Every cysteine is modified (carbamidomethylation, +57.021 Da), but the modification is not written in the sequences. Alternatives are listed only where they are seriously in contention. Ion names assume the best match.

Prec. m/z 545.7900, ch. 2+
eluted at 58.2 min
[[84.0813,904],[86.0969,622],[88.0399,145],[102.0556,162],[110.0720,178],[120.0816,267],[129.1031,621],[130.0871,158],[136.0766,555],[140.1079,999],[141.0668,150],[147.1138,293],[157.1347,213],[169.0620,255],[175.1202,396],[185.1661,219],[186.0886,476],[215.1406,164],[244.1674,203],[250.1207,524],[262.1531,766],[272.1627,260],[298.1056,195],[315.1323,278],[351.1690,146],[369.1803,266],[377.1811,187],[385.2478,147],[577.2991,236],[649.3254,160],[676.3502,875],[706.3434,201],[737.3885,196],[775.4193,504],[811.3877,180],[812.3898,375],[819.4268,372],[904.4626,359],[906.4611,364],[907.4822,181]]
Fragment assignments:
y1 +R 175.1202
y2 +S 262.1531
y6 706.3434
y7 +I 819.4268
b2 +SK[+56.0262] 272.1627
b3 +I 385.2478
a2 244.1674
imm. L/I 86.0969
imm. E 102.0556
Likeliest peptide: SK[+56.0262]ISEEVSR (confidence 0.85) / none of these (confidence 0.15)
Mods: propionylation on K2 | Monoisotopic mass: 1089.5666 Da | Share of listed intensity explained: 23% | Precursor neutral mass: 1089.565 Da

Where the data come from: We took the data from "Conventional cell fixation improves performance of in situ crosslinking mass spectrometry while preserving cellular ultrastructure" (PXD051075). Species in the dataset: Escherichia coli and Homo sapiens. Digestion of the proteins employed trypsin. Acquired on Orbitrap Eclipse with HCD.